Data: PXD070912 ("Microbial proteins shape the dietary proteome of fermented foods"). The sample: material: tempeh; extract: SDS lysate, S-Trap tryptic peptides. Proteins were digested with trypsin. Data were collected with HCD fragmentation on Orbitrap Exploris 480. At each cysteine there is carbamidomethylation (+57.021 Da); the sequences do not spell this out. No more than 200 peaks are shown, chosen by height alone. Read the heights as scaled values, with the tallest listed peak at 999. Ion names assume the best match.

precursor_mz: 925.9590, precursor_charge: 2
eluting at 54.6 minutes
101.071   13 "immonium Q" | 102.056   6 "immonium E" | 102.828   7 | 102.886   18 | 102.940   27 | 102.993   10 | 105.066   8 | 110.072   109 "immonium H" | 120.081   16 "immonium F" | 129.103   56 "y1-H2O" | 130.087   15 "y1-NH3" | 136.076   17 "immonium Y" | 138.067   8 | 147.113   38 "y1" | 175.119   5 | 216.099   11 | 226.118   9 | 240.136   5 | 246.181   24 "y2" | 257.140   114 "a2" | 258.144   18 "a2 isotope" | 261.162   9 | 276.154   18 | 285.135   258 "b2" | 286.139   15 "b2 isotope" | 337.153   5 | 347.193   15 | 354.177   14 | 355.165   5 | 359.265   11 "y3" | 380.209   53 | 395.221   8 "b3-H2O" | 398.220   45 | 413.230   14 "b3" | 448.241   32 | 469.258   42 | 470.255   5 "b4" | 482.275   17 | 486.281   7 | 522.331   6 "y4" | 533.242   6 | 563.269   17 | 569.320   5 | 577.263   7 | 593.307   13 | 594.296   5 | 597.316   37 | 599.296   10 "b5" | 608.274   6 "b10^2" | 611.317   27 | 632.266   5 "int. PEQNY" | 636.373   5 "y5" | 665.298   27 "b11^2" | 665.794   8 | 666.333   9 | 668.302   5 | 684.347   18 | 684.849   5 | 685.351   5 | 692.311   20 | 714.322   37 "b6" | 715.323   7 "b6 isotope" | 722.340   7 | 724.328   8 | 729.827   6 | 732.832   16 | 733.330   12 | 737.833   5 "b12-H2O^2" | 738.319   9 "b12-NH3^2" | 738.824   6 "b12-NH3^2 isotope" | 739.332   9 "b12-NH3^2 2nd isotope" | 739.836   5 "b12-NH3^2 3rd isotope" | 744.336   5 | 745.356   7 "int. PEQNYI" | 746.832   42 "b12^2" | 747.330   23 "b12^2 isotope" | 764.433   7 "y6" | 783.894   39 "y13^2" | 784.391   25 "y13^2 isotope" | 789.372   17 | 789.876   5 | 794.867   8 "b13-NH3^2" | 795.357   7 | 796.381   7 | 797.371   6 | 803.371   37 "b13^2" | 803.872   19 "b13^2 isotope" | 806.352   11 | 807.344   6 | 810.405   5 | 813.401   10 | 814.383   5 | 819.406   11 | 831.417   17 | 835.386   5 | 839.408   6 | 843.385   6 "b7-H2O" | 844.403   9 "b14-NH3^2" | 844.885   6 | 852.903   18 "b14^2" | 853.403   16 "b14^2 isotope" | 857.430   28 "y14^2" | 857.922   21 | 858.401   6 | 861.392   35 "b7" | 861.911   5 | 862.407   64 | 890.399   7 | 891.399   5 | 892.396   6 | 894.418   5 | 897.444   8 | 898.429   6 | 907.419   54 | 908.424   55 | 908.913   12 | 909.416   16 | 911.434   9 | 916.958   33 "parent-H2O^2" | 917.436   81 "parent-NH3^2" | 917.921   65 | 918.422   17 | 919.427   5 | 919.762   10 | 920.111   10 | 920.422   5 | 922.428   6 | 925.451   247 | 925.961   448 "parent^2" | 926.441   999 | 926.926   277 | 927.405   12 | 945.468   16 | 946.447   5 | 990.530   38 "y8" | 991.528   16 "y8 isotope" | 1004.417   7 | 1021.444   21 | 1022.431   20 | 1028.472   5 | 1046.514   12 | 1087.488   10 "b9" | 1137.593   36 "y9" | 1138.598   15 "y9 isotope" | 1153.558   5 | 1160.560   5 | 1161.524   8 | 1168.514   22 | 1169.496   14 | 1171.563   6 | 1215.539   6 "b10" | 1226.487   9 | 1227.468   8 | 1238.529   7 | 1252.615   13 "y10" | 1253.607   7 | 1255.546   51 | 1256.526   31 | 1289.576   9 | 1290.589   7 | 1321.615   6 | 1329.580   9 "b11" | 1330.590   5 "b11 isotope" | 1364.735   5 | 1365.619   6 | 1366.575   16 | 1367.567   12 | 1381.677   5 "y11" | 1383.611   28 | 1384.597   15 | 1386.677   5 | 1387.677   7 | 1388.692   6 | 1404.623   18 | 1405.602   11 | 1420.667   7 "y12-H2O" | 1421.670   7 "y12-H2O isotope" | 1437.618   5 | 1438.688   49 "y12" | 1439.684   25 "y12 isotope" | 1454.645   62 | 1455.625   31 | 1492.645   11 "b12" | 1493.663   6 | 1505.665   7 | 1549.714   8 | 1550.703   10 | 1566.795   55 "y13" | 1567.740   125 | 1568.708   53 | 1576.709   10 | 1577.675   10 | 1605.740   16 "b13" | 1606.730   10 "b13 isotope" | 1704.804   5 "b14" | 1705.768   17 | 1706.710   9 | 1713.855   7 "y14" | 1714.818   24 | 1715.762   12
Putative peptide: HFKGEDFPEQNYIVK - almost certain
Mass error: +1.9 ppm
Share of listed intensity explained: 38%
Bond coverage: 13 of 14
Order taken from the database: P8-E9